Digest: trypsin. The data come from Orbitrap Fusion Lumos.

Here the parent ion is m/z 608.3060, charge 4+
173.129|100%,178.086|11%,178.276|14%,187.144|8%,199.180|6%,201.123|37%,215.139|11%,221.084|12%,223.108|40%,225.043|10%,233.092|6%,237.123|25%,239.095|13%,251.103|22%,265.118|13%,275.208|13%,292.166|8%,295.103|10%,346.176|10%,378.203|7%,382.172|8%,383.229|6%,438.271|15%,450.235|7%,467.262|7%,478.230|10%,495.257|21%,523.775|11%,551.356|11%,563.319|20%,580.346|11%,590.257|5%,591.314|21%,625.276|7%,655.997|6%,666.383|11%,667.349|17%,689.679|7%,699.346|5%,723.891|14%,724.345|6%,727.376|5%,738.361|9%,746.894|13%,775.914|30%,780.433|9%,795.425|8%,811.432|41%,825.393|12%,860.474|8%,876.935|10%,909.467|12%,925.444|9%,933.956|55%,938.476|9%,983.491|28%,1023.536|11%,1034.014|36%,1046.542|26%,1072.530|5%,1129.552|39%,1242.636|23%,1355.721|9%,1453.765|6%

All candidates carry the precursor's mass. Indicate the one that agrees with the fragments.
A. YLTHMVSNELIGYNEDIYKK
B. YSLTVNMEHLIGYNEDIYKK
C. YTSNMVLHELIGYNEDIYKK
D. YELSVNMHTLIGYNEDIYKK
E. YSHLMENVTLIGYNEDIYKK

B; YSLTVNMEHLIGYNEDIYKK. How many b and y ions does each candidate match? 11 for A, 19 for B, 11 for C, 10 for D and 12 for E.

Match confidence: firm, 99%
Annotated peaks:
223.11 a(2)
233.09 b(2)-H2O
251.10 b(2)
275.21 y(2)
346.18 b(3)-H2O
438.27 y(3)
551.36 y(4)
656.00 y(16)³⁺
666.38 y(5)
689.68 y(17)³⁺
727.38 y(18)³⁺
746.89 y(12)²⁺
795.43 y(6)
876.94 y(14)²⁺
909.47 y(7)
925.44 y(15)-NH3²⁺
933.96 y(15)²⁺
983.49 y(16)²⁺
1034.01 y(17)²⁺
1072.53 y(8)
1129.55 y(9)
1242.64 y(10)
1355.72 y(11)